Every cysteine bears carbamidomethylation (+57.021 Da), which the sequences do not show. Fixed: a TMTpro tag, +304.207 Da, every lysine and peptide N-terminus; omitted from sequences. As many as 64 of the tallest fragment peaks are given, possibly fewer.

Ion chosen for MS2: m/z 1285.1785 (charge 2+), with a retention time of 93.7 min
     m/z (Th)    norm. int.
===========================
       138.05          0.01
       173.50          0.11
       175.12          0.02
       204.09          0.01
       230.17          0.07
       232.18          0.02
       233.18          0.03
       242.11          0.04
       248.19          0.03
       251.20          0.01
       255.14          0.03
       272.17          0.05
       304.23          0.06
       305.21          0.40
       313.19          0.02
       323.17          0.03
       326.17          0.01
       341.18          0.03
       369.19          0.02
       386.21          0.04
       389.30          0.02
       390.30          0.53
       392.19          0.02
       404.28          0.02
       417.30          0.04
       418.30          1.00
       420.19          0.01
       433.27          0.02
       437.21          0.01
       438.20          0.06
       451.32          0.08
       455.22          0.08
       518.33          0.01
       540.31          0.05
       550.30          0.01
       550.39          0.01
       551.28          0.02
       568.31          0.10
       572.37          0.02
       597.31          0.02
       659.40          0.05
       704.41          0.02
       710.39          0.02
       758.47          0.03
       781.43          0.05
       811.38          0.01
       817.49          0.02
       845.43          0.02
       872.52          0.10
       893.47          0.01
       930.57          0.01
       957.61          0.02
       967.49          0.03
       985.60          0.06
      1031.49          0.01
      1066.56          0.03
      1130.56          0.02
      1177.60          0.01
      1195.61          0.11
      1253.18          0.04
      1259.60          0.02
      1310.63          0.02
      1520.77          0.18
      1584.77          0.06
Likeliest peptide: IPGSVNIPLDEVGEALQM[+15.9949]NPR
Posterior probability: 0.99
Modifications: oxidation on M18
Chemical formula: C105[13C]7H186N28[15N]2O36S
Bonds covered: 13 of 20
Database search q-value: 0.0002
Order not shown by the fragments: P2-G3, P8-D10, G13-E14, A15-M18
Annotation: y1 at 175.12, y2 at 272.17, y3 at 386.21, y7 at 845.43, y9 at 1031.49, y10 at 1130.56, y11 at 1259.60, y14 at 1584.77, b1 at 418.30, b3 at 572.37, b4 at 659.40, b5 at 758.47, b6 at 872.52, b7 at 985.60, y2-NH3 at 255.14, y3-NH3 at 369.19, y5-CH4SO at 597.31, y6-CH4SO at 710.39, y7-CH4SO at 781.43, y9-CH4SO at 967.49, y10-CH4SO at 1066.56, y11-CH4SO at 1195.61, y12-CH4SO at 1310.63, y14-CH4SO at 1520.77, a1 at 390.30, a7 at 957.61, parent-CH4SO²⁺ at 1253.18, internal-PGS at 242.11, internal-ALQ at 313.19, internal-PLD at 326.17, internal-PGSV at 341.18, internal-PGSVN at 455.22, internal-PGSVNI at 568.31, cleaved tag at 305.21

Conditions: This one is from Rattus norvegicus. Conditions of this sample: material: whole brain. Protein cleavage by trypsin. Instrument: Orbitrap Fusion; fragmentation: HCD.